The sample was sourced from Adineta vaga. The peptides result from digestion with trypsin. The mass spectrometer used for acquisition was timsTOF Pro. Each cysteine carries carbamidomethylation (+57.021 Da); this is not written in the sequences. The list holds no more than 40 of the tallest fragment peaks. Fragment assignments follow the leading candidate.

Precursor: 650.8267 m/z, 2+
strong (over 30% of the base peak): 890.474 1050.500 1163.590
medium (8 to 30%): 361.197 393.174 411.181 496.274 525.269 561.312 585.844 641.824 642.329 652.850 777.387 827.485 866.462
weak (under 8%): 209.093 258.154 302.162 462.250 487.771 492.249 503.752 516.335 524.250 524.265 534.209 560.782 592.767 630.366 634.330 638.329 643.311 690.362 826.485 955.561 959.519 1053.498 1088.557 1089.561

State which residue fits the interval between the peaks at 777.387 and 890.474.
The gap amounts to 113.087; the matching residue is leucine or isoleucine (L/I) at residue mass 113.084.

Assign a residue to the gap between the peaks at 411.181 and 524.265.
Between the peaks lies a gap of 113.084, matching leucine or isoleucine (L/I), for which the residue mass is 113.084.

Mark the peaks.
361.197	y2
462.250	y3
561.312	y4
690.362	y5
777.387	y6
890.474	y7
1050.500	y8
1163.590	y9
411.181	b3
524.265	b4
393.174	b3-H2O
641.824	precursor-H2O 2+

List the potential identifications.
  HLCISEVTWR: 99%

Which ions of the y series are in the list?
y2, y3, y4, y5, y6, y7, y8 and y9.

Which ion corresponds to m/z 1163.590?
Assignment for m/z 1163.590: y9, i.e. the last 9 residues (LCISEVTWR), charge 1+.